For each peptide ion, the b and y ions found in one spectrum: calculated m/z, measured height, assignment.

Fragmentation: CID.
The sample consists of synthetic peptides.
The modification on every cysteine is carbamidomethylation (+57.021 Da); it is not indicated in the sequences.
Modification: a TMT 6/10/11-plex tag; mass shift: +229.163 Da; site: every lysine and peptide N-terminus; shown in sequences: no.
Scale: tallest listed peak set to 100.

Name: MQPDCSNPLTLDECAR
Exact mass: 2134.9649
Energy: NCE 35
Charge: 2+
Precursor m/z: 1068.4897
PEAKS
> m/z 361.211; rel 24.0; label b1
> m/z 406.187; rel 12.0; label y3
> m/z 489.269; rel 79.0; label b2
> m/z 535.229; rel 78.0; label y4
> m/z 586.322; rel 4.0; label b3
> m/z 650.256; rel 24.0; label y5
> m/z 701.349; rel 100.0; label b4
> m/z 718.319; rel 3.0; label y12++
> m/z 763.340; rel 18.0; label y6
> m/z 824.359; rel 7.0; label y14++
> m/z 861.380; rel 16.0; label b5
> m/z 864.388; rel 31.0; label y7
> m/z 888.388; rel 3.0; label y15++
> m/z 948.412; rel 16.0; label b6
> m/z 977.472; rel 9.0; label y8
> m/z 1062.455; rel 2.0; label b7
> m/z 1074.525; rel 23.0; label y9
> m/z 1159.507; rel 8.0; label b8
> m/z 1188.568; rel 17.0; label y10
> m/z 1272.591; rel 24.0; label b9
> m/z 1275.600; rel 18.0; label y11
> m/z 1373.639; rel 15.0; label b10
> m/z 1435.630; rel 87.0; label y12
> m/z 1486.723; rel 7.0; label b11
> m/z 1550.657; rel 5.0; label y13
> m/z 1601.750; rel 45.0; label b12
> m/z 1647.710; rel 81.0; label y14
> m/z 1730.793; rel 9.0; label b13
> m/z 1775.769; rel 5.0; label y15
> m/z 1890.823; rel 2.0; label b14
> m/z 1961.860; rel 9.0; label b15

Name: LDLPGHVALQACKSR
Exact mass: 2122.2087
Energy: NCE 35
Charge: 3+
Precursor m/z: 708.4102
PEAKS
> m/z 343.254; rel 7.5; label b1
> m/z 431.753; rel 45.0; label b6++
> m/z 458.281; rel 62.5; label b2
> m/z 481.287; rel 32.5; label b7++
> m/z 489.771; rel 2.5; label y6++
> m/z 516.806; rel 37.5; label b8++
> m/z 546.313; rel 5.0; label y7++
> m/z 571.365; rel 22.5; label b3
> m/z 573.348; rel 10.0; label b9++
> m/z 581.832; rel 10.0; label y8++
> m/z 619.409; rel 2.5; label y3
> m/z 631.366; rel 10.0; label y9++
> m/z 637.377; rel 12.5; label b10++
> m/z 668.418; rel 2.5; label b4
> m/z 672.896; rel 10.0; label b11++
> m/z 699.896; rel 12.5; label y10++
> m/z 725.440; rel 17.5; label b5
> m/z 728.406; rel 7.5; label y11++
> m/z 776.933; rel 40.0; label y12++
> m/z 779.440; rel 7.5; label y4
> m/z 833.475; rel 100.0; label y13++
> m/z 850.477; rel 10.0; label y5
> m/z 862.498; rel 7.5; label b6
> m/z 890.988; rel 27.5; label y14++
> m/z 931.540; rel 5.0; label b13++
> m/z 961.567; rel 7.5; label b7
> m/z 975.056; rel 15.0; label b14++
> m/z 978.535; rel 10.0; label y6
> m/z 1032.604; rel 2.5; label b8
> m/z 1091.619; rel 7.5; label y7
> m/z 1145.688; rel 5.0; label b9
> m/z 1162.656; rel 12.5; label y8
> m/z 1261.725; rel 10.0; label y9

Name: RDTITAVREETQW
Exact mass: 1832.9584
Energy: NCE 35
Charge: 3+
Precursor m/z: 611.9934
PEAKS
> m/z 193.639; rel 1.0; label b1++
> m/z 205.097; rel 4.0; label y1
> m/z 251.153; rel 8.0; label b2++
> m/z 301.677; rel 3.0; label b3++
> m/z 358.219; rel 2.0; label b4++
> m/z 386.271; rel 1.0; label b1
> m/z 408.742; rel 3.0; label b5++
> m/z 424.698; rel 2.0; label y6++
> m/z 444.261; rel 4.0; label b6++
> m/z 493.795; rel 3.0; label b7++
> m/z 501.298; rel 10.0; label b2
> m/z 563.246; rel 3.0; label y4
> m/z 571.846; rel 5.0; label b8++
> m/z 636.367; rel 5.0; label b9++
> m/z 692.289; rel 6.0; label y5
> m/z 700.888; rel 13.0; label b10++
> m/z 715.430; rel 2.0; label b4
> m/z 751.412; rel 13.0; label b11++
> m/z 815.442; rel 100.0; label b12++
> m/z 816.478; rel 19.0; label b5
> m/z 848.390; rel 2.0; label y6
> m/z 947.458; rel 2.0; label y7
> m/z 1018.495; rel 2.0; label y8
> m/z 1119.543; rel 2.0; label y9
> m/z 1333.675; rel 2.0; label y11

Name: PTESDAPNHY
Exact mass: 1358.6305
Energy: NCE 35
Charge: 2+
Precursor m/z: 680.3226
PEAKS
> m/z 301.140; rel 4.0; label y5++
> m/z 319.140; rel 11.0; label y2
> m/z 428.271; rel 2.0; label b2
> m/z 433.183; rel 4.0; label y3
> m/z 517.215; rel 1.0; label y9++
> m/z 530.236; rel 18.0; label y4
> m/z 557.313; rel 8.0; label b3
> m/z 589.786; rel 50.0; label b9++
> m/z 601.273; rel 59.0; label y5
> m/z 644.345; rel 2.0; label b4
> m/z 716.300; rel 2.0; label y6
> m/z 759.372; rel 100.0; label b5
> m/z 803.332; rel 4.0; label y7
> m/z 830.409; rel 44.0; label b6
> m/z 927.462; rel 2.0; label b7
> m/z 1041.505; rel 34.0; label b8

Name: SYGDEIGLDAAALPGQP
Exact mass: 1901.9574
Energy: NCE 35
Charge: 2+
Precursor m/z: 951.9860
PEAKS
> m/z 398.203; rel 37.0; label y4
> m/z 511.287; rel 9.0; label y5
> m/z 582.325; rel 2.0; label y6
> m/z 652.314; rel 2.0; label b4
> m/z 653.362; rel 2.0; label y7
> m/z 724.399; rel 2.0; label y8
> m/z 781.357; rel 2.0; label b5
> m/z 839.426; rel 2.0; label y9
> m/z 894.441; rel 22.0; label b6
> m/z 1009.531; rel 2.0; label y11
> m/z 1064.546; rel 4.0; label b8
> m/z 1179.573; rel 2.0; label b9
> m/z 1250.610; rel 2.0; label b10
> m/z 1251.658; rel 2.0; label y13
> m/z 1321.647; rel 7.0; label b11
> m/z 1392.684; rel 22.0; label b12
> m/z 1505.769; rel 100.0; label b13

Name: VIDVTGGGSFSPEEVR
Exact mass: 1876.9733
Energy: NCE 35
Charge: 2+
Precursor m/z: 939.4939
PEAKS
> m/z 274.187; rel 5.0; label y2
> m/z 329.239; rel 20.0; label b1
> m/z 403.230; rel 6.0; label y3
> m/z 442.323; rel 15.0; label b2
> m/z 557.350; rel 100.0; label b3
> m/z 629.325; rel 16.0; label y5
> m/z 656.418; rel 23.0; label b4
> m/z 716.357; rel 10.0; label y6
> m/z 757.466; rel 19.0; label b5
> m/z 814.487; rel 10.0; label b6
> m/z 863.426; rel 7.0; label y7
> m/z 871.509; rel 8.0; label b7
> m/z 928.530; rel 3.0; label b8
> m/z 950.458; rel 6.0; label y8
> m/z 1007.479; rel 8.0; label y9
> m/z 1015.562; rel 8.0; label b9
> m/z 1064.501; rel 11.0; label y10
> m/z 1121.522; rel 32.0; label y11
> m/z 1162.631; rel 9.0; label b10
> m/z 1222.570; rel 47.0; label y12
> m/z 1249.663; rel 22.0; label b11
> m/z 1321.638; rel 79.0; label y13
> m/z 1436.665; rel 30.0; label y14
> m/z 1475.758; rel 8.0; label b13
> m/z 1549.749; rel 34.0; label y15
> m/z 1604.801; rel 18.0; label b14
> m/z 1703.869; rel 10.0; label b15

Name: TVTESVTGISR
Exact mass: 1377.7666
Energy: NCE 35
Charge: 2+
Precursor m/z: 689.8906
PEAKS
> m/z 262.151; rel 3.6; label y2
> m/z 331.218; rel 53.6; label b1
> m/z 360.206; rel 1.8; label y7++
> m/z 375.235; rel 3.6; label y3
> m/z 430.286; rel 44.7; label b2
> m/z 432.257; rel 21.4; label y4
> m/z 524.785; rel 5.4; label y10++
> m/z 531.334; rel 26.8; label b3
> m/z 533.304; rel 23.2; label y5
> m/z 632.373; rel 30.3; label y6
> m/z 660.377; rel 80.4; label b4
> m/z 719.405; rel 100.0; label y7
> m/z 747.409; rel 41.1; label b5
> m/z 846.477; rel 35.7; label b6
> m/z 848.447; rel 28.6; label y8
> m/z 947.525; rel 35.7; label b7
> m/z 949.495; rel 98.2; label y9
> m/z 1004.546; rel 58.9; label b8
> m/z 1048.563; rel 89.3; label y10
> m/z 1117.630; rel 44.7; label b9
> m/z 1204.662; rel 42.8; label b10

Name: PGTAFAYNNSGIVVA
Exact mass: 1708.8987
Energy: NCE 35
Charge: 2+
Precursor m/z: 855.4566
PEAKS
> m/z 288.192; rel 4.5; label y3
> m/z 458.297; rel 4.5; label y5
> m/z 485.292; rel 9.1; label b3
> m/z 545.329; rel 4.5; label y6
> m/z 556.329; rel 22.7; label b4
> m/z 703.398; rel 59.1; label b5
> m/z 773.415; rel 18.2; label y8
> m/z 774.435; rel 68.2; label b6
> m/z 936.479; rel 9.1; label y9
> m/z 937.498; rel 100.0; label b7
> m/z 1007.516; rel 4.5; label y10
> m/z 1051.541; rel 27.3; label b8
> m/z 1165.584; rel 13.6; label b9
> m/z 1252.616; rel 4.5; label b10
> m/z 1309.637; rel 18.2; label b11
> m/z 1422.721; rel 22.7; label b12